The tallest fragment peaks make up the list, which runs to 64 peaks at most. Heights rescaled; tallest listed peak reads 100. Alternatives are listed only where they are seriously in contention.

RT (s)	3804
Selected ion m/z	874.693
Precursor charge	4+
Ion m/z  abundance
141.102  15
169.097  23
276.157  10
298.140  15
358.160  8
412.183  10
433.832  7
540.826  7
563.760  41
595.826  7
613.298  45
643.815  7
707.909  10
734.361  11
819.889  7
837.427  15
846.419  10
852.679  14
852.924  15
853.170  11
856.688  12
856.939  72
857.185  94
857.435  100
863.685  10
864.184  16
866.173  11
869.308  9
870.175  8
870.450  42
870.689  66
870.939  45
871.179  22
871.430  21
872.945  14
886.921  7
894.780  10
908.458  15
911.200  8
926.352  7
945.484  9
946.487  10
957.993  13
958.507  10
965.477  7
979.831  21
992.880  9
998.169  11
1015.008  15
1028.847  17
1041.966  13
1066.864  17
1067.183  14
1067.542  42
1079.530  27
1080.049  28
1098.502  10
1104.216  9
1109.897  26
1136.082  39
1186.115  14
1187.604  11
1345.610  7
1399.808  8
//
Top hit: APENFTISEHVIENGISEDLINKEVNVVEEK - 99%
Elemental formula: C152H243N39O55; Calculated mass: 3494.7417 Da; Intensity explained: 39%; Protein: U2 snRNP component prp10 (prp10, Q10178); Protein positions: 258-288; Precursor neutral mass: 3494.743 Da; Stretches of unproven order: A1-P2, T6-I7, S8-H10, S17-D19, N22-K23, E24-V27, V28-E29, E30-K31
Annotated peaks:
613.298 → b11 2+
870.450 → prec-NH3 4+
563.760 → b10 2+
1136.082 → y20 2+
1079.530 → y19 2+
1109.897 → y29 3+
169.097 → b2
979.831 → y26 3+
1066.864 → y28 3+
1028.847 → y27 3+
908.458 → y24 3+
298.140 → b3
141.102 → a2
1015.008 → y18 2+
872.945 → y15 2+
957.993 → y17 2+
1041.966 → b19 2+
998.169 → b27 3+
1187.604 → y10
734.361 → b13 2+
946.487 → y8 isotope
276.157 → y2
412.183 → b4
945.484 → y8
870.175 → prec-H2O 4+
358.160 → int(EDL)
819.889 → b15 2+

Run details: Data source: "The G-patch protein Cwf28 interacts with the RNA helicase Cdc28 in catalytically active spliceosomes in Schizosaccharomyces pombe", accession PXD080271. Sample origin: Schizosaccharomyces pombe. Sample details: strain: h- cwf28-TAP::KanMX4; genotype: Cwf28 C-terminally TAP-tagged; material: tandem affinity purification eluate from cells; treatment: bait: Cwf28-TAP; medium: YE + 5S, 32 °C; extract: tandem affinity purification, tryptic digest. Proteolytic enzyme: trypsin. The measurements used LTQ Orbitrap Elite as the mass spectrometer and HCD for fragmentation.